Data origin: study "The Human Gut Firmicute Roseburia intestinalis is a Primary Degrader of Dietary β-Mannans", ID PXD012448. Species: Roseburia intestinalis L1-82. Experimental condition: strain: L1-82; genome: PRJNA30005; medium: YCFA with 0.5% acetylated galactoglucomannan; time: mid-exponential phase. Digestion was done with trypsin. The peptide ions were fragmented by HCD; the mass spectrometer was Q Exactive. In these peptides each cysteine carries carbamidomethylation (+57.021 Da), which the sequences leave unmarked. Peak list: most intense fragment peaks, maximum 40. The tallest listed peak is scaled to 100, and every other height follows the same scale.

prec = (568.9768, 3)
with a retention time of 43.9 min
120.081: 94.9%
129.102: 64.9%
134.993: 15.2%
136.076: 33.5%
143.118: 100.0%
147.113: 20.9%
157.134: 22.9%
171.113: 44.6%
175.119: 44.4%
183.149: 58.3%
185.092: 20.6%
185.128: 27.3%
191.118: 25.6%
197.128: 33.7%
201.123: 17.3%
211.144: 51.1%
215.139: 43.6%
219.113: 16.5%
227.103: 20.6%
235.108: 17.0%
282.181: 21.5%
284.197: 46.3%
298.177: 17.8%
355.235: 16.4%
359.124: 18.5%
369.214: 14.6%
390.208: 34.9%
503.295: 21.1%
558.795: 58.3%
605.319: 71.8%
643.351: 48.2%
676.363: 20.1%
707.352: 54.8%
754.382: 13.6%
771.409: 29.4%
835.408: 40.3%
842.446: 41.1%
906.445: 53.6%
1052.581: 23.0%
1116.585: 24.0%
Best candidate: GIIAFSPLAQGM(+15.99)LTNR
ID confidence: 99%
Molecular formula: C75H125N21O22S
Calculated monoisotopic mass: 1703.9029 Da
Precursor error: +3.3 ppm
Intensity explained: 79%
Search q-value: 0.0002
Protein: L-glyceraldehyde 3-phosphate reductase (gpr_2, C7G8F9)
Position in protein: 217-232
Residues whose order the peaks leave open: G1-I2, F5-S6, P7-L8, G11-M12, T14-N15
Fragment assignments: 120.081 (imm(F)), 143.118 (a2), 157.134 (int. IA-CO), 171.113 (b2), 175.119 (y1), 183.149 (int. PL-CO), 185.092 (int. SP), 185.128 (int. IA), 191.118 (int. AF-CO), 197.128 (int. LT-H2O), 211.144 (int. PL), 215.139 (int. LT), 219.113 (int. AF), 235.108 (int. FS), 282.181 (int. PLA), 284.197 (b3), 298.177 (int. SPL), 355.235 (b4), 369.214 (int. SPLA), 390.208 (y3), 503.295 (y4), 558.795 (y10 2+), 643.351 (y6-CH4SO), 707.352 (y6), 771.409 (y7-CH4SO), 835.408 (y7), 842.446 (y8-CH4SO), 906.445 (y8), 1052.581 (y10-CH4SO), 1116.585 (y10)